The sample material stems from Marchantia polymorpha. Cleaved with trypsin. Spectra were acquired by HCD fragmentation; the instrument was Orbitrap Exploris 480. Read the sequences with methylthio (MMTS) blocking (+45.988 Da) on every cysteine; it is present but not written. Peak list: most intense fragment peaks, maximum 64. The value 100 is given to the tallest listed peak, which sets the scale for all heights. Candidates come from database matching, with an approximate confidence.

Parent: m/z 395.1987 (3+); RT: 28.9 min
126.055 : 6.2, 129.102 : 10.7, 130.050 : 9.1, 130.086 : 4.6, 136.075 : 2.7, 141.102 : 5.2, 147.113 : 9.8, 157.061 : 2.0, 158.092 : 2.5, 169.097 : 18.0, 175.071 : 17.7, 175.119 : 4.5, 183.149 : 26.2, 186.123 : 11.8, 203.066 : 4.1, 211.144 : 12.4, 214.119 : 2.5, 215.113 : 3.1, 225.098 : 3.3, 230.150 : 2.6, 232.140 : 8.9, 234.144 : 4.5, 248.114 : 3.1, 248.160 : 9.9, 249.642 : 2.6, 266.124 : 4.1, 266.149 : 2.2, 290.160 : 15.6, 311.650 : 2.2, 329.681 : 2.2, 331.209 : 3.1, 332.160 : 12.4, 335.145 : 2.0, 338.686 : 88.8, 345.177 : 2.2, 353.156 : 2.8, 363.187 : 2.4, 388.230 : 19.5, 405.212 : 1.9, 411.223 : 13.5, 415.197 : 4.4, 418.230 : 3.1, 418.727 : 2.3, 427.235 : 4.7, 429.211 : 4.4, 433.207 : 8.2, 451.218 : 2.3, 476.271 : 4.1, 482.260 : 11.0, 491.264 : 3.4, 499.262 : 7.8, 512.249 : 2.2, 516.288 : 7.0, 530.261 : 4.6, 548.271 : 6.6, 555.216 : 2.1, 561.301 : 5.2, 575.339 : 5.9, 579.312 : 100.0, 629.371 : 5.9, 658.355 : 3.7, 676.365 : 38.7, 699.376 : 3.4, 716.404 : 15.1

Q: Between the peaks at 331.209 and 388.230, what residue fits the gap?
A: The difference is 57.021, which corresponds to glycine (G), residue mass 57.021.

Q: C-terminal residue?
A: Arginine [R].

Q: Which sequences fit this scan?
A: DSGAHSLQGVGR (99%)

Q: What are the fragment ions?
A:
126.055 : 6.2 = ?, 129.102 : 10.7 = ?, 130.050 : 9.1 = ?, 130.086 : 4.6 = ?, 136.075 : 2.7 = ?, 141.102 : 5.2 = ?, 147.113 : 9.8 = ?, 157.061 : 2.0 = ?, 158.092 : 2.5 = y1-NH3, 169.097 : 18.0 = ?, 175.071 : 17.7 = a2, 175.119 : 4.5 = y1, 183.149 : 26.2 = ?, 186.123 : 11.8 = ?, 203.066 : 4.1 = b2, 211.144 : 12.4 = ?, 214.119 : 2.5 = internal GVG, 215.113 : 3.1 = y2-NH3, 225.098 : 3.3 = ?, 230.150 : 2.6 = ?, 232.140 : 8.9 = y2, 234.144 : 4.5 = ?, 248.114 : 3.1 = ?, 248.160 : 9.9 = ?, 249.642 : 2.6 = ?, 266.124 : 4.1 = internal GAH, 266.149 : 2.2 = ?, 290.160 : 15.6 = ?, 311.650 : 2.2 = ?, 329.681 : 2.2 = ?, 331.209 : 3.1 = y3, 332.160 : 12.4 = ?, 335.145 : 2.0 = ?, 338.686 : 88.8 = ?, 345.177 : 2.2 = ?, 353.156 : 2.8 = internal SGAH, 363.187 : 2.4 = ?, 388.230 : 19.5 = y4, 405.212 : 1.9 = ?, 411.223 : 13.5 = ?, 415.197 : 4.4 = ?, 418.230 : 3.1 = y8-H2O++, 418.727 : 2.3 = ?, 427.235 : 4.7 = y8++, 429.211 : 4.4 = ?, 433.207 : 8.2 = ?, 451.218 : 2.3 = ?, 476.271 : 4.1 = ?, 482.260 : 11.0 = y10-H2O++, 491.264 : 3.4 = y10++, 499.262 : 7.8 = y5-NH3, 512.249 : 2.2 = ?, 516.288 : 7.0 = y5, 530.261 : 4.6 = ?, 548.271 : 6.6 = ?, 555.216 : 2.1 = b6, 561.301 : 5.2 = ?, 575.339 : 5.9 = ?, 579.312 : 100.0 = ?, 629.371 : 5.9 = y6, 658.355 : 3.7 = ?, 676.365 : 38.7 = ?, 699.376 : 3.4 = y7-NH3, 716.404 : 15.1 = y7

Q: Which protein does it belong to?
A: Tudor domain-containing protein (Mp_3g13850, A0AAF6B0I9), residues 1479 to 1490; it is shared, with other genes numbering 1.

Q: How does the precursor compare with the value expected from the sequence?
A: m/z calculated: 395.1987. Resulting error: +0.1 ppm.

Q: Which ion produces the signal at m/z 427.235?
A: The ion y8++ accounts for m/z 427.235: the last 8 residues (HSLQGVGR), charge 2+.